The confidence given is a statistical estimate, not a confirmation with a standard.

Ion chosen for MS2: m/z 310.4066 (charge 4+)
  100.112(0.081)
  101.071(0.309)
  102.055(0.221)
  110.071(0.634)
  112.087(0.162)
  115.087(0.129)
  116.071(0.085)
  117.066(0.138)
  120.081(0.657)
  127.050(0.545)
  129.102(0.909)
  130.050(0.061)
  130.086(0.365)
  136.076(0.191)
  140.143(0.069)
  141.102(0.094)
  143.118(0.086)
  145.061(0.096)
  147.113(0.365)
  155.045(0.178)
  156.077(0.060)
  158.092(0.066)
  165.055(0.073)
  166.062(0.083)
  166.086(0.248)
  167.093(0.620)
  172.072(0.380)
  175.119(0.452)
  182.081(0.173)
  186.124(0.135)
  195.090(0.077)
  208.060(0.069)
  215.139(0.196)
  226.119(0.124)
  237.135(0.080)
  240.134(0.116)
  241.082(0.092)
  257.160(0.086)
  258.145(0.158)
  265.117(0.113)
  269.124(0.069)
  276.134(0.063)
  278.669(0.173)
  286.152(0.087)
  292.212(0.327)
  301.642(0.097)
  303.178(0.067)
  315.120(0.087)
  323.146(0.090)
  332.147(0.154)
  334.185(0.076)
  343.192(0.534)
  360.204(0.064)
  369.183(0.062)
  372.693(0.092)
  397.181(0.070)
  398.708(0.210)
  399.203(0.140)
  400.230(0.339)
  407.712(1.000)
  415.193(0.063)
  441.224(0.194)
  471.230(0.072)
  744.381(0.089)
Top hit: SGNVHH(cam)QFQK
Probability: 35%
Measured neutral mass: 1237.597 Da
Fragment annotation:
  100.112(0.081) unassigned
  101.071(0.309) immonium Q
  102.055(0.221) unassigned
  110.071(0.634) immonium H
  112.087(0.162) unassigned
  115.087(0.129) unassigned
  116.071(0.085) unassigned
  117.066(0.138) a2
  120.081(0.657) immonium F
  127.050(0.545) b2-H2O
  129.102(0.909) y1-H2O
  130.050(0.061) unassigned
  130.086(0.365) y1-NH3
  136.076(0.191) unassigned
  140.143(0.069) unassigned
  141.102(0.094) unassigned
  143.118(0.086) unassigned
  145.061(0.096) b2
  147.113(0.365) y1
  155.045(0.178) unassigned
  156.077(0.060) unassigned
  158.092(0.066) unassigned
  165.055(0.073) unassigned
  166.062(0.083) unassigned
  166.086(0.248) unassigned
  167.093(0.620) unassigned
  172.072(0.380) unassigned
  175.119(0.452) unassigned
  182.081(0.173) unassigned
  186.124(0.135) unassigned
  195.090(0.077) unassigned
  208.060(0.069) unassigned
  215.139(0.196) unassigned
  226.119(0.124) unassigned
  237.135(0.080) unassigned
  240.134(0.116) unassigned
  241.082(0.092) unassigned
  257.160(0.086) y2-H2O
  258.145(0.158) y2-NH3
  265.117(0.113) unassigned
  269.124(0.069) unassigned
  276.134(0.063) unassigned
  278.669(0.173) unassigned
  286.152(0.087) unassigned
  292.212(0.327) unassigned
  301.642(0.097) unassigned
  303.178(0.067) unassigned
  315.120(0.087) unassigned
  323.146(0.090) unassigned
  332.147(0.154) unassigned
  334.185(0.076) unassigned
  343.192(0.534) unassigned
  360.204(0.064) unassigned
  369.183(0.062) unassigned
  372.693(0.092) y5^2
  397.181(0.070) unassigned
  398.708(0.210) unassigned
  399.203(0.140) unassigned
  400.230(0.339) unassigned
  407.712(1.000) unassigned
  415.193(0.063) unassigned
  441.224(0.194) y6^2
  471.230(0.072) unassigned
  744.381(0.089) y5

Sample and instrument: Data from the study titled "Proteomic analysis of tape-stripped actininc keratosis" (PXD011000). organism=Homo sapiens. The sample: material: skin stratum corneum (tape strip); clinical group: normal skin. Digestion enzyme: trypsin. MS/MS on Q Exactive, fragmentation by HCD.